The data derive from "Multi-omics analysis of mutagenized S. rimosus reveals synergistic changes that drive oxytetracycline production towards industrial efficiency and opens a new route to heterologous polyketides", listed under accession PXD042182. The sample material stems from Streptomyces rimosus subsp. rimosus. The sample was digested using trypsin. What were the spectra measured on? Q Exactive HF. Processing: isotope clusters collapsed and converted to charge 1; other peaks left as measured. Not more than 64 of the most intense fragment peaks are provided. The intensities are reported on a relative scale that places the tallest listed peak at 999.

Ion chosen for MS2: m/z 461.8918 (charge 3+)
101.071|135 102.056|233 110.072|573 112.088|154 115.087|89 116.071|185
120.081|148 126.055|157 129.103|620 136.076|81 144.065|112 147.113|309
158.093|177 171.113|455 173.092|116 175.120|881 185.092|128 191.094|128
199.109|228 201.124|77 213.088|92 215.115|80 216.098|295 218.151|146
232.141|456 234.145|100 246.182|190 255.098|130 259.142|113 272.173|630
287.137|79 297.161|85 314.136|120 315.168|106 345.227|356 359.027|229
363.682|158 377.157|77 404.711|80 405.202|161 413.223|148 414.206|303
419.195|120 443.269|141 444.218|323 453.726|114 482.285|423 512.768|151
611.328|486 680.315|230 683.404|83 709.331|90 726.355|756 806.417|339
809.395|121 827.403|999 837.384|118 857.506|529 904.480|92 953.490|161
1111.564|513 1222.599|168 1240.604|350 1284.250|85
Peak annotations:
y1 +R 175.120
y2 +P 272.173
y7++ 413.223
y8 +Q 953.490
y9++ +A 512.768
y10 +S 1111.564
y11 +E 1240.604
y11+++ 414.206
b1 +(+42.01)-T 144.065
y1-NH3 158.093
y7-NH3++ 404.711
y11-H2O 1222.599
b2-H2O 255.098
a1 116.071
int(SAQ) 287.137
Imm-Q 101.071
Imm-E 102.056
Imm-R-NH3 112.088
Peptide candidates:
1. (+42.01)-TESAQGNRPEPR	99%
Chemical formula: C55H90N20O22
Theoretical neutral mass: 1382.6539 Da
Precursor error: -0.2 ppm
Matched intensity: 30%
Backbone bonds with an ion: 7 of 11
Protein: Alkaline shock protein 23 (SRIMR7_31900, A0ABY3Z9P9)
Protein positions: 2-13
Organism: Streptomyces rimosus
Neutral mass: 1382.654 Da